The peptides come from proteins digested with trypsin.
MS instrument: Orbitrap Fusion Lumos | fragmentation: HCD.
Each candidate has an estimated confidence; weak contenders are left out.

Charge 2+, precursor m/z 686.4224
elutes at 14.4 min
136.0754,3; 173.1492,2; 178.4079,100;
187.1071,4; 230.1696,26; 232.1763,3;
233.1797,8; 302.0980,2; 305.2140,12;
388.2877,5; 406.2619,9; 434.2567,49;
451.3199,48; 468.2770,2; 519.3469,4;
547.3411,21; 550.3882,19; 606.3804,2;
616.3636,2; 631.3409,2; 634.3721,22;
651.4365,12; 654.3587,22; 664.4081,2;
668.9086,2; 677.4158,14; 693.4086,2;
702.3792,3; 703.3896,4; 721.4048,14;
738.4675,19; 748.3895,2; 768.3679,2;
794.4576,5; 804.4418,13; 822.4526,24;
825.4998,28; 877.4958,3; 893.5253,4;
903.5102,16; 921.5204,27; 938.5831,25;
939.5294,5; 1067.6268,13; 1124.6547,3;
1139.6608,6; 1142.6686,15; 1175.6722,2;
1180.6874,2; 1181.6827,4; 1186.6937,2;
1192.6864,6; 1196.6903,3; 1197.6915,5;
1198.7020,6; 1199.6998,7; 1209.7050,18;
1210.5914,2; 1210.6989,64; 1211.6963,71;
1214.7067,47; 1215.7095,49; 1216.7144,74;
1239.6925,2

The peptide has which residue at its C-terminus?
Lysine, K.

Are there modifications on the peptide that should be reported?
Yes. Present: a TMTpro tag on the N-terminus and a TMTpro tag on K7.

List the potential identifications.
(tmtpro)-ELSSTVK(tmtpro)
Conf.: 0.99

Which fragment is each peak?
305.2140 = intact tag; 406.2619 = a1+; 434.2567 = b1+; 451.3199 = y1+; 519.3469 = a2+; 547.3411 = b2+; 550.3882 = y2+; 606.3804 = a3+; 616.3636 = b3-H2O+; 634.3721 = b3+; 651.4365 = y3+; 677.4158 = precursor-H2O++; 693.4086 = a4+; 703.3896 = b4-H2O+; 721.4048 = b4+; 738.4675 = y4+; 794.4576 = a5+; 804.4418 = b5-H2O+; 822.4526 = b5+; 825.4998 = y5+; 893.5253 = a6+; 903.5102 = b6-H2O+; 921.5204 = b6+; 938.5831 = y6+

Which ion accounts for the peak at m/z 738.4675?
m/z 738.4675 is assigned as y4+, that is, the last 4 residues (STVK), charge 1+.

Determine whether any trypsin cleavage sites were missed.
None present.

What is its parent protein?
Intron Large complex component GCFC2 (GCFC2, P16383), residues 127 to 133.